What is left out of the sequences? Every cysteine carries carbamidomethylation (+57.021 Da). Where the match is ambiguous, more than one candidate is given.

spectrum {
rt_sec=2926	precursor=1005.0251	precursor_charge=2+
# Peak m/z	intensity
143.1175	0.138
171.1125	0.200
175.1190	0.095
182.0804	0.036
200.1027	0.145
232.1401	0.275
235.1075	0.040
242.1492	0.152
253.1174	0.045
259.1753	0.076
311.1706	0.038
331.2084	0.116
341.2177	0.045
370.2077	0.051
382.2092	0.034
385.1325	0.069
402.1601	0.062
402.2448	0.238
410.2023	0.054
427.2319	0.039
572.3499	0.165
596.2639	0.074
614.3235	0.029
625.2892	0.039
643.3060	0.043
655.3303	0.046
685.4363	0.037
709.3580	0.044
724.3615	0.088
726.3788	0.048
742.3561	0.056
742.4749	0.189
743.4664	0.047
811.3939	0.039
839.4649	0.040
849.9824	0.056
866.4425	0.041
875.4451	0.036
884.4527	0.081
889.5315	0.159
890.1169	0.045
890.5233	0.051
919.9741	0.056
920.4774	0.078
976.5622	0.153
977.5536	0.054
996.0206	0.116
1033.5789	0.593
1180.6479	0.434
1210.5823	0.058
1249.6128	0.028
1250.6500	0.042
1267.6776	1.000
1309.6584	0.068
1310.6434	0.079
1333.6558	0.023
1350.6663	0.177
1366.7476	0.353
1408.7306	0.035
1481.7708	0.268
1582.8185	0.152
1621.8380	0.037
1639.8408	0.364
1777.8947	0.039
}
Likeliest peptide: GLAQGTDVSFGSFGLK(+42.01)AVGR
ID confidence: 0.90
Modifications: acetylation on K16
Calculated mass: 2008.0378 Da
Cleavages seen: 17 of 19
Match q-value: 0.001
Observed mass: 2008.036 Da
Assigned peaks:
a2: 143.1175
b2: 171.1125
y1: 175.1190
internal-AQ: 200.1027
y2: 232.1401
internal-SF: 235.1075
b3: 242.1492
y3: 331.2084
internal-GLK(+42.01): 341.2177
b4: 370.2077
internal-QGTD: 402.1601
y4: 402.2448
b5-NH3: 410.2023
b5: 427.2319
y5: 572.3499
b7-H2O: 625.2892
b7: 643.3060
y6: 685.4363
b8-H2O: 724.3615
b9-H2O: 811.3939
y17-H2O^2: 875.4451
y17^2: 884.4527
y8: 889.5315
y18^2: 919.9741
y18^2 iso1: 920.4774
y9: 976.5622
parent-H2O^2: 996.0206
y10: 1033.5789
y11: 1180.6479
y12-NH3: 1250.6500
y12: 1267.6776
y13: 1366.7476
y14: 1481.7708
y15: 1582.8185
y16-H2O: 1621.8380
y16: 1639.8408
b18: 1777.8947

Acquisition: The digest was prepared with trypsin. Fragmentation type: HCD.